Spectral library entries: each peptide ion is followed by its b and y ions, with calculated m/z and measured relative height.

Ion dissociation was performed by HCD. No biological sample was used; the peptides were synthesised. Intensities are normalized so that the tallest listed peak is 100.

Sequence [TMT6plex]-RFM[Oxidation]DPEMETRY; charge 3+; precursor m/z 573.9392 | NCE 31
182.0812 6 y1
398.2047 58 b4²⁺
439.2299 17 y3
463.2078 3 y7²⁺
511.2523 5 b6²⁺
576.7726 3 b7²⁺
641.2939 12 b8²⁺
691.8177 2 b9²⁺
699.3130 14 y5
795.4021 2 b4
828.3557 6 y6
925.4084 100 y7

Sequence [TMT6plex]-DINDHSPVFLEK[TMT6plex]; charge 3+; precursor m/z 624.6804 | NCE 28
345.1971 3 b1
376.2757 18 y1
383.2390 2 y4²⁺
412.7086 41 b5²⁺
456.2246 100 b6²⁺
458.2812 2 b2
481.2996 40 y6²⁺
504.7510 12 b7²⁺
505.3183 34 y2
524.8157 8 y7²⁺
554.2852 40 b8²⁺
572.3242 2 b3
593.3451 3 y8²⁺
618.4024 32 y3
627.8195 20 b9²⁺
684.3615 6 b10²⁺
687.3511 24 b4
748.8828 3 b11²⁺
765.4708 41 y4
824.4100 12 b5
864.5392 6 y5
911.4420 21 b6
961.5920 35 y6
1048.6240 5 y7

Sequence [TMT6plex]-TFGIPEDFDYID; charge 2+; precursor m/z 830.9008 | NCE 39
247.1288 8 y2
331.2179 8 b1
478.2863 9 b2
535.3077 58 b3
648.3918 100 b4
874.4872 7 b6
989.5141 19 b7
1136.5825 1 b8
1251.6095 25 b9
1414.6729 2 b10

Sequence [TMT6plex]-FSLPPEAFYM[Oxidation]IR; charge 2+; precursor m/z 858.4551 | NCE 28
175.1190 10 y1
288.2030 2 y2
377.2386 21 b1
464.2707 27 b2
570.2813 9 y9²⁺
577.3547 100 b3
598.3018 1 y4
674.4075 3 b4
745.3702 2 y5
816.4073 9 y6
900.5028 11 b6
971.5400 4 b7
1042.5027 4 y8
1118.6084 5 b8
1139.5554 49 y9
1252.6394 4 y10
1281.6716 2 b9
1339.6715 8 y11
1541.7911 2 b11

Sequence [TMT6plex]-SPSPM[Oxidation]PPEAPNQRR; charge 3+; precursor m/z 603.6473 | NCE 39
175.1190 33 y1
317.2022 42 b1
335.6908 17 y5²⁺
371.2094 100 y6²⁺
484.2570 12 y8²⁺
501.2870 92 b3
532.7834 67 y9²⁺
670.3743 12 y5
741.4114 8 y6
745.3752 25 b5
746.8699 8 y13²⁺
967.5068 8 y8
1064.5596 8 y9

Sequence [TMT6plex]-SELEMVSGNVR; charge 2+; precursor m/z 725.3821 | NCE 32
175.1190 100 y1
274.1874 10 y2
317.2022 29 b1
445.2518 19 y4
446.2448 51 b2
532.2838 15 y5
559.3289 41 b3
631.3522 18 y6
688.3715 70 b4
762.3927 56 y7
819.4120 88 b5
891.4353 27 y8
918.4804 57 b6
1004.5193 61 y9
1005.5124 34 b7
1062.5339 14 b8
1133.5619 30 y10
1176.5768 35 b9
1275.6453 47 b10

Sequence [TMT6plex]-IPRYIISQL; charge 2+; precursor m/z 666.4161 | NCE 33
132.1019 6 y1
260.1605 15 y2
343.2543 100 b1
347.1925 18 y3
380.2394 6 b4²⁺
436.7814 16 b5²⁺
460.2766 2 y4
493.3234 24 b6²⁺
536.8395 23 b7²⁺
596.4081 6 b3
600.8687 84 b8²⁺
872.5555 7 b5
985.6396 15 b6
989.5778 83 y8
1072.6716 11 b7
1200.7302 3 b8

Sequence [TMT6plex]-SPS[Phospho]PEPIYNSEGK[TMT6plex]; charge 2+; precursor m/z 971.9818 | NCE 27
317.2022 100 b1
376.2757 7 y1
414.2550 7 b2
433.2972 24 y2
562.3398 5 y3
568.8111 10 y8²⁺
581.2534 32 b3
649.3718 12 y4
681.8588 4 y10²⁺
763.4147 11 y5
807.3487 35 b5
813.8843 32 y12²⁺
926.4781 13 y6
1017.4855 4 b7
1136.6149 37 y8
1180.5488 3 b8
1362.7102 60 y10
1510.6664 3 b11
1626.7614 9 y12

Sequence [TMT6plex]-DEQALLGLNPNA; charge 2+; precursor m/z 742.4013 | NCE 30
204.0979 12 y2
301.1506 100 y3
345.1971 7 b1
415.1936 12 y4
474.2397 3 b2
602.2983 5 b3
673.3354 23 b4
786.4195 38 b5
899.5035 30 b6
956.5250 37 b7
1069.6091 27 b8
1183.6520 44 b9

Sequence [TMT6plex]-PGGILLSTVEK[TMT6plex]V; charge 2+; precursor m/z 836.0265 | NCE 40
327.2230 2 b1
384.2444 22 b2
441.2659 71 b3
475.3441 64 y2
554.3500 100 b4
604.3867 40 y3
667.4340 93 b5
703.4551 23 y4
777.4870 19 b11²⁺
780.5181 59 b6
804.5028 22 y5
867.5501 29 b7
891.5349 43 y6
968.5978 19 b8
1004.6190 22 y7
1067.6663 11 b9
1117.7030 20 y8
1196.7089 21 b10
1287.8085 7 y10
1344.8300 5 y11

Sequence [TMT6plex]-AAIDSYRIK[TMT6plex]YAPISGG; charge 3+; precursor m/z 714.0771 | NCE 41
133.0608 33 y2
220.0928 35 y3
301.2073 67 b1
333.1768 4 y4
372.2444 64 b2
430.2296 24 y5
485.3285 30 b3
501.2667 5 y6
503.7796 13 b7²⁺
600.3555 100 b4
645.8902 1 y10²⁺
687.3875 26 b5
727.4219 4 y11²⁺
738.9506 6 b9²⁺
770.9379 13 y12²⁺
820.4822 10 b10²⁺
850.4508 7 b6
856.0008 6 b11²⁺
904.5272 4 b12²⁺
920.5120 3 y15²⁺
1021.5880 2 y8
1119.6360 4 b8